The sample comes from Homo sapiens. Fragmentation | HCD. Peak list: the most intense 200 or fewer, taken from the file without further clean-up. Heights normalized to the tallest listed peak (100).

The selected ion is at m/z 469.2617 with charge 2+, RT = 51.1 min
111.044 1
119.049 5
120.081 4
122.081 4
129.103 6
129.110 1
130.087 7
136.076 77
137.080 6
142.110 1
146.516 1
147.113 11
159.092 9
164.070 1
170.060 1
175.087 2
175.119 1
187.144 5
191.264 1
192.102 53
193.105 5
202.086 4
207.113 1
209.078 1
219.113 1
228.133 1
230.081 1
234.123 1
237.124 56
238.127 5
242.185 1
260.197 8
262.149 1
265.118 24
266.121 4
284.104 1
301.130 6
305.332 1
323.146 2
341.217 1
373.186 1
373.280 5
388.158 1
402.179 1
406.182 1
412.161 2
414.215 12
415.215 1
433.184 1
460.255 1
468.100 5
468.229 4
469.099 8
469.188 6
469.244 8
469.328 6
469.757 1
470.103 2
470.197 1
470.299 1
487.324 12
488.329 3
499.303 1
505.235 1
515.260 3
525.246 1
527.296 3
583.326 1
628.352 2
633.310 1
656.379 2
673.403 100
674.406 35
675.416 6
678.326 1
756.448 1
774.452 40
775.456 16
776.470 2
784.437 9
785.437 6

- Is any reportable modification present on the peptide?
  None.

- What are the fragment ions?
  129.103 = y1-18 | 130.087 = y1-17 | 136.076 = imm Y | 137.080 = imm Y isotope | 147.113 = y1 | 159.092 = imm W | 228.133 = internal NL | 237.124 = a2 | 238.127 = a2 isotope | 242.185 = y2-18 | 260.197 = y2 | 265.118 = b2 | 266.121 = b2 isotope | 301.130 = internal WN | 341.217 = internal NLL | 373.280 = y3 | 402.179 = internal TWN | 414.215 = internal WNL | 415.215 = internal WNL isotope | 433.184 = b3-18 | 460.255 = parent-18(2+) | 487.324 = y4 | 488.329 = y4 isotope | 515.260 = internal TWNL | 527.296 = internal WNLL | 656.379 = y5-17 | 673.403 = y5 | 674.406 = y5 isotope | 678.326 = b5 | 756.448 = y6-18 | 774.452 = y6 | 775.456 = y6 isotope

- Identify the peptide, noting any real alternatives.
  YTWNLLK, 99%

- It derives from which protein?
  Tyrosine-protein phosphatase non-receptor type 12 (PTPN12, Q05209), residues 246 to 252.

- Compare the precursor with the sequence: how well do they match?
  Calculation gives m/z 469.2607, hence an error of +2.1 ppm.

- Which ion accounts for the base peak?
  m/z 673.403 is identified as y5, representing the last 5 residues (WNLLK), charge 1+.